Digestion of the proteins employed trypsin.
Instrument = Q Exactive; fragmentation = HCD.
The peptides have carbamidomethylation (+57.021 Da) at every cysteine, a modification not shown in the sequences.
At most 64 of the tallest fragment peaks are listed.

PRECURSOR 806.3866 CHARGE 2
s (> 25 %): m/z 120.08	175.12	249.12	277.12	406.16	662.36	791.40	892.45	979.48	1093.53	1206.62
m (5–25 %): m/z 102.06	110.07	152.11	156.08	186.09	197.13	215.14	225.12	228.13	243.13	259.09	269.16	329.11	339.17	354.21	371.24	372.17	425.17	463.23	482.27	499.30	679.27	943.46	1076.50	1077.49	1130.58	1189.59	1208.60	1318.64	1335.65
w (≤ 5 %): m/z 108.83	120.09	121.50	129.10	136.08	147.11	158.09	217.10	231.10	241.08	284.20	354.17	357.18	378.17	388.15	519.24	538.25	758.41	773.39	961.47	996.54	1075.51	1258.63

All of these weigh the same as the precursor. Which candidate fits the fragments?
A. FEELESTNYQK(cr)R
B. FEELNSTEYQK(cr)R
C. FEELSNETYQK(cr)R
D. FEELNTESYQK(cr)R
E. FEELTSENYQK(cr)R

B. A count of matched b and y ions gives 10 for A, 13 for B, 11 for C, 11 for D and 10 for E.

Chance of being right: 0.99
Matched peaks: imm(E) 102.06, imm(F) 120.08, imm(Y) 136.08, y1-NH3 158.09, y1 175.12, int EL-CO 215.14, int EL-H2O 225.12, int LN 228.13, int TE 231.10, int EE-H2O 241.08, int EL 243.13, a2 249.12, int EE 259.09, b2 277.12, int ELN-H2O 339.17, int EEL-H2O 354.17, y2-NH3 354.21, int ELN 357.18, y2 371.24, int EEL 372.17, a3 378.17, b3-H2O 388.15, b3 406.16, y3-NH3 482.27, y3 499.30, b4 519.24, y4 662.36, y5-H2O 773.39, y5 791.40, y6 892.45, y7-H2O 961.47, y7 979.48, y8-NH3 1076.50, y8 1093.53, y9-NH3 1189.59, y9 1206.62, y10-NH3 1318.64, y10 1335.65